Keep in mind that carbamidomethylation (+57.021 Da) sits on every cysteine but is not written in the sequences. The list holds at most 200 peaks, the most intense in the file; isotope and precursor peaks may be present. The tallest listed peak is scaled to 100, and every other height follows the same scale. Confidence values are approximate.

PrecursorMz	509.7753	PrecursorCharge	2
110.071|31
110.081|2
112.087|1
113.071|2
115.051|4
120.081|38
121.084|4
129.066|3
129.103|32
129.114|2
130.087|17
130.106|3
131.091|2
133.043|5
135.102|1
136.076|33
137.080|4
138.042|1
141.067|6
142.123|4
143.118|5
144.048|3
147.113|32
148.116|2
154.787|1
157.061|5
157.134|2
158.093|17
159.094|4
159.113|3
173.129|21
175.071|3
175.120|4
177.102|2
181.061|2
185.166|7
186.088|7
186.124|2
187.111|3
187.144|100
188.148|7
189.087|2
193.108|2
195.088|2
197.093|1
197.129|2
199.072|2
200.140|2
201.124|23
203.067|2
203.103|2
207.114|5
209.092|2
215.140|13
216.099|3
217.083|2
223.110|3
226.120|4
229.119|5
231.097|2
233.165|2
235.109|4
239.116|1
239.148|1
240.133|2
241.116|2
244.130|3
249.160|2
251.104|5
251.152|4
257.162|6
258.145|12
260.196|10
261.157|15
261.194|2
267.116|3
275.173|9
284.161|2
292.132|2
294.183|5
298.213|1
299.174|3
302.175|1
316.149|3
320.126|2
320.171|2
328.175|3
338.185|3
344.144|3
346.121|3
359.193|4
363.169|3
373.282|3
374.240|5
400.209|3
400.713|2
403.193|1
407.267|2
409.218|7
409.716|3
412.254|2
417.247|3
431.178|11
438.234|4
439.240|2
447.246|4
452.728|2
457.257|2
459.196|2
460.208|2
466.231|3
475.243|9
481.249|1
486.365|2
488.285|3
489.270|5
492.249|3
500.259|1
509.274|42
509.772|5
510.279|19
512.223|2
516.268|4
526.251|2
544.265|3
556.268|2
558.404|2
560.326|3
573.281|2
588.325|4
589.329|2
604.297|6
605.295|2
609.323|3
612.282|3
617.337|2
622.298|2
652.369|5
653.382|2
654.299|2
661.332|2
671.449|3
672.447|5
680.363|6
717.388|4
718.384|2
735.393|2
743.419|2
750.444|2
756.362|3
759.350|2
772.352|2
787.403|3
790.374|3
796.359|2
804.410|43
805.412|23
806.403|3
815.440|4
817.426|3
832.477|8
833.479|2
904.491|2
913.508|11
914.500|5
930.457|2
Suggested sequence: TISLDDINK (very strong, 99%)
Modifications: none | Elemental formula: C43H75N11O17 | Intensity explained: 35% | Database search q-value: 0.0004 | Order taken from the database: T1-I2
Interpreted peaks:
mz,ion
129.103,y1-H2O
130.087,y1-NH3
130.106,y1-H2O+i
131.091,y1-NH3+i
147.113,y1
148.116,y1+i
187.144,a2
188.148,a2+i
197.129,b2-H2O
215.140,b2
244.130,y2-NH3
261.157,y2
284.161,b3-H2O
302.175,b3
316.149,internal SLD
344.144,internal LDD
359.193,y6^2
374.240,y3
431.178,internal SLDD
489.270,y4
509.772,p^2
604.297,y5
605.295,y5+i
717.388,y6
804.410,y7
805.412,y7+i

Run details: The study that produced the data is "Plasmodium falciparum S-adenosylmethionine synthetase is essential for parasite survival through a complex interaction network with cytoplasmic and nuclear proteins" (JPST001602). The sample: organism: Plasmodium falciparum; strain: NF54; extract: streptavidin pull-down of biotinylated proteins; method: nanoLC-MS/MS Orbitrap Exploris 480 DDA positive mode. Protease used: trypsin. Fragmentation by HCD.